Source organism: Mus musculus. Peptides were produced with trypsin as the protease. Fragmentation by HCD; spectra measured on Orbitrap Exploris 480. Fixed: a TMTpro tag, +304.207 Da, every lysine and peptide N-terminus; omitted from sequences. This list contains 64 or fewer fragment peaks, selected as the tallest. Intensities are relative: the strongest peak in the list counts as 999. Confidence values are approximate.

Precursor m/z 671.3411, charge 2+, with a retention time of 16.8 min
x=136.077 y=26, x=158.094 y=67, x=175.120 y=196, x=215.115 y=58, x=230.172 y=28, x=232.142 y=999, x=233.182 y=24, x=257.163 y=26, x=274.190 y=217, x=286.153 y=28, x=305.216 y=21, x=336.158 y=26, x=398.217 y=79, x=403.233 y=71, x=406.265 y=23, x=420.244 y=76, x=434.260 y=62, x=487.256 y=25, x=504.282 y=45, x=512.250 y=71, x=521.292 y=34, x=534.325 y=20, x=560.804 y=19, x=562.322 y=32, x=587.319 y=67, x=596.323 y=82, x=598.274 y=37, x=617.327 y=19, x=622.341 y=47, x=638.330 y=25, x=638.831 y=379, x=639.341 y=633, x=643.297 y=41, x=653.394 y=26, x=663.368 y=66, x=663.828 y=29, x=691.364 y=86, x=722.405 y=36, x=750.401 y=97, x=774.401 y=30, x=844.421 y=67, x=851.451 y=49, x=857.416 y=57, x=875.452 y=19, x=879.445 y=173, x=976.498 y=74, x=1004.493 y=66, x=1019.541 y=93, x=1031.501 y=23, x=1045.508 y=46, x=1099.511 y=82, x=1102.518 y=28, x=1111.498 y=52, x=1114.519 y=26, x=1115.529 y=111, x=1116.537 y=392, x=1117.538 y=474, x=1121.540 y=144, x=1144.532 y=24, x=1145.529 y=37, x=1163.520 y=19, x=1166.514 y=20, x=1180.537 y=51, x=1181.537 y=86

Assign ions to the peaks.
- y1 +R, 175.120
- y2 +V, 274.190
- y3 +E, 403.233
- y4 +T, 504.282
- b1 +E, 434.260
- b2 +Q, 562.322
- b3 +E, 691.364
- y1-NH3, 158.094
- y2-NH3, 257.163
- y4-NH3, 487.256
- y5-CH4SO, 587.319
- y7-CH4SO, 844.421
- b4-CH4SO, 774.401
- b5-CH4SO, 875.452
- b6-CH4SO, 1004.493
- a1, 406.265
- a2, 534.325
- a3, 663.368
- precursor-CH4SO++, 639.341
- intact tag, 305.216

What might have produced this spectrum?
EQEM(+15.99)TEVR
Confidence: 99%

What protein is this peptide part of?
Lamin-B2 (Lmnb2, P21619), residues 335 to 342.